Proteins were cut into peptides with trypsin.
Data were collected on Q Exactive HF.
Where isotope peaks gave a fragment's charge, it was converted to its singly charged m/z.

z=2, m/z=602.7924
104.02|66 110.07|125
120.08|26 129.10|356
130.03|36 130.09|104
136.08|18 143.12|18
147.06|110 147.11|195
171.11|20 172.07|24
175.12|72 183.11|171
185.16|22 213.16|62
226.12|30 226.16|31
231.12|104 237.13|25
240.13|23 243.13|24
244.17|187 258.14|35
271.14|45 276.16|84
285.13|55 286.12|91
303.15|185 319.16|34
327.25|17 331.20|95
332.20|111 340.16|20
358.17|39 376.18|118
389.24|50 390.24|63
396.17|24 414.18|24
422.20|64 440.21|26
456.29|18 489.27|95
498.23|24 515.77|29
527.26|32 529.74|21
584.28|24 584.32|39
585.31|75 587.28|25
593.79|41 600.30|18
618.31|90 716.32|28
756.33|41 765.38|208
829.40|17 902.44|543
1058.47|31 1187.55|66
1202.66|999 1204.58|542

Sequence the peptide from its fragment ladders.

Neutral mass 1203.570 Da (precursor m/z 602.7924, 2+).

y series from the C-terminal end, starting value H2O + H+ (19.018):
y1 147.11: +128.09 = K
y3 319.16: +172.05 = a gap that fits D + G (order open)
y4 376.18: +57.02 = G
y5 489.27: +113.09 = L/I
y6 618.31: +129.04 = E
y7 765.38: +147.07 = F
y8 902.44: +137.06 = H
Delta mass, final y ion to intact peptide (MH+): 302.14 = a gap that this step does not resolve

b series (read from the N-terminus; start 1.007, a proton):
b? 303.15: +302.14 = a gap that this step does not resolve
b? 440.21: +137.06 = H
b? 587.28: +147.07 = F
b? 716.32: +129.04 = E
b? 829.40: +113.08 = L/I
b? 1058.47: +229.07 = a gap that fits D + N (order open)
How far from the last b ion to MH+ minus water? 128.10 = K

So far the sequence reads [302.14 Da]HFELG[172.05 Da]K, with masses in place of the unread parts. Leu and Ile weigh the same, so both are written L.

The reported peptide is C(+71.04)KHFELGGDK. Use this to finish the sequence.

C(+71.04)K accounts for the 302.14 gap (calc. 302.141).
GD accounts for the 172.05 gap (calc. 172.048).
Whole peptide: calculated 1203.571 Da, measured 1203.570.

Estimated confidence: 90%
Ion assignments:
m/z 110.07: imm. H
m/z 120.08: imm. F
m/z 129.10: y1-H2O
m/z 130.09: y1-NH3
m/z 147.06: a1
m/z 147.11: y1
m/z 285.13: b2-H2O
m/z 286.12: b2-NH3
m/z 303.15: b2
m/z 319.16: y3
m/z 358.17: y4-H2O
m/z 376.18: y4
m/z 396.17: int. HFE-H2O
m/z 414.18: int. HFE
m/z 422.20: b3-H2O
m/z 440.21: b3
m/z 489.27: y5
m/z 515.77: y9^2+
m/z 527.26: int. HFEL
m/z 529.74: b9^2+
m/z 587.28: b4
m/z 593.79: parent-H2O^2+
m/z 600.30: y6-H2O
m/z 618.31: y6
m/z 716.32: b5
m/z 765.38: y7
m/z 829.40: b6
m/z 902.44: y8
m/z 1058.47: b9
m/z 1204.58: parent